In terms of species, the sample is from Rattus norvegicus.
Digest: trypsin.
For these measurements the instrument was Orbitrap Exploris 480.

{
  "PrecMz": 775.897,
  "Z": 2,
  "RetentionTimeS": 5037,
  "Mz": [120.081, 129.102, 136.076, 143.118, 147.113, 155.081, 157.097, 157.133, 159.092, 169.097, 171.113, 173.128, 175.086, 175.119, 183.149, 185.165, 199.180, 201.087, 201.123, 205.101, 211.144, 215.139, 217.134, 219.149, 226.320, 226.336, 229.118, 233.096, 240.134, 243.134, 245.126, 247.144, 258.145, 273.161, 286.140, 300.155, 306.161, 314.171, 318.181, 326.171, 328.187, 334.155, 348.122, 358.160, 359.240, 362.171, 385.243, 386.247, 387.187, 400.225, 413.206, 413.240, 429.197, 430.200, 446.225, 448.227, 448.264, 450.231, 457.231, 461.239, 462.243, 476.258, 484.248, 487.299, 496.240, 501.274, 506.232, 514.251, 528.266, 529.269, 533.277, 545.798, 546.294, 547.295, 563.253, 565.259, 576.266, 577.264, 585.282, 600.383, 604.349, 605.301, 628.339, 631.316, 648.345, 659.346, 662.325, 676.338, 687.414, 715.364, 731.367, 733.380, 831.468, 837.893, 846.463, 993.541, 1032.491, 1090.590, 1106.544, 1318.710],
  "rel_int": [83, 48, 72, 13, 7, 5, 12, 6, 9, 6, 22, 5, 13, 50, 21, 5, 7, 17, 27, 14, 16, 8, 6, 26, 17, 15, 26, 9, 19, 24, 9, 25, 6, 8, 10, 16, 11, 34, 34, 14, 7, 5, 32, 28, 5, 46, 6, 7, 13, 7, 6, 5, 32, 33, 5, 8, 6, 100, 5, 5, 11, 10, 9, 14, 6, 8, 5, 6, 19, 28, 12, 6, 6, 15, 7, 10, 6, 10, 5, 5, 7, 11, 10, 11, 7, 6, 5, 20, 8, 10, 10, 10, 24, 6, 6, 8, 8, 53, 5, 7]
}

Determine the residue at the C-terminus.
R, arginine.

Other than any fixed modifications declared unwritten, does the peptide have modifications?
No, none.

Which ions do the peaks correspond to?
120.081 imm. F, 175.119 y1, 205.101 a2, 233.096 b2, 348.122 b3, 545.798 y9^2, 604.349 y5, 715.364 y6-18, 733.380 y6, 846.463 y7, 993.541 y8, 1090.590 y9, 1318.710 y11

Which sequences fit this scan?
TMDLPFLETNTLR - 0.99

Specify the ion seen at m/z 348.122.
Ion: b3. m/z: 348.122. Corresponds to the first 3 residues (TMD), charge 1+.

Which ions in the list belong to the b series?
b2 and b3.

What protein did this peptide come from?
1-phosphatidylinositol 4,5-bisphosphate phosphodiesterase gamma-1 (Plcg1, P10686), residues 227 to 239.